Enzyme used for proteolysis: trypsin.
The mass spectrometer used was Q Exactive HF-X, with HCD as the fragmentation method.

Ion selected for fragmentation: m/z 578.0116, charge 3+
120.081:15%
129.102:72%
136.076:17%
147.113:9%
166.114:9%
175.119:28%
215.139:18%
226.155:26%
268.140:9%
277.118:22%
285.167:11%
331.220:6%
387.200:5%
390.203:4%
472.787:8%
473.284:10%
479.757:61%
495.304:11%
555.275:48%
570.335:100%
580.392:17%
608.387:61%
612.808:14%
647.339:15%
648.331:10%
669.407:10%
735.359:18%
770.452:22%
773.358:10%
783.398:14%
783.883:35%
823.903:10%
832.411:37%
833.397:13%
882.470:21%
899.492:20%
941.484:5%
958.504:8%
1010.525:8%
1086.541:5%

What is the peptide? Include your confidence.
QRPLLPKETVPAVQR 0.99

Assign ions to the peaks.
* 570.34 = y5+
* 608.39 = b5+
* 175.12 = y1+
* 770.45 = y7+
* 882.47 = y8-NH3+
* 899.49 = y8+
* 580.39 = a5+
* 285.17 = b2+
* 495.30 = b4+
* 473.28 = y4+
* 669.41 = y6+
* 268.14 = b2-NH3+
* 472.79 = b8-H2O++